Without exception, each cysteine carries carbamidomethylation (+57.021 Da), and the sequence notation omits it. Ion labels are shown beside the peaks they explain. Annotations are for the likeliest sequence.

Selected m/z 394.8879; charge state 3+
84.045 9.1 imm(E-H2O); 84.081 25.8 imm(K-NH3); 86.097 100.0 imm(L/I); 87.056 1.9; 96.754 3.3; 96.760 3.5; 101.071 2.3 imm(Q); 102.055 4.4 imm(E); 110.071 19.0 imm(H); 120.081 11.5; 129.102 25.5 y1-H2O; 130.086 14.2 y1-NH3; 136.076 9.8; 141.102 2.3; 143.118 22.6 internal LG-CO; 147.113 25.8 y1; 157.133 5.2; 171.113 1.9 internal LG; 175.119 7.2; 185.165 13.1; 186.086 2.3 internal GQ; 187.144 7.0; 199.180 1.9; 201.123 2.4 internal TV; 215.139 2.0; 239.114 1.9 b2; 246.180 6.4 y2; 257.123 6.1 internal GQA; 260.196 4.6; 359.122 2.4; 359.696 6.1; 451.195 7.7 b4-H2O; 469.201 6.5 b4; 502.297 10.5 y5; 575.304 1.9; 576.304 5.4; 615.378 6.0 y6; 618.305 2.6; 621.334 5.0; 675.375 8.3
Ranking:
* HTETVLGQAVK	near certain, 99%
Mods: none; Precursor mass error: +1.2 ppm; Share of listed intensity explained: 74%; Bonds covered: 6 of 10; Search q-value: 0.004; Order not fixed by the main ion series: H1-T2, E3-T4, G7-A9

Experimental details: Sample from Trichoplax sp. H2. Sample conditions: material: whole animals. Protein cleavage by trypsin. The instrument was Q Exactive, and the fragmentation method was HCD.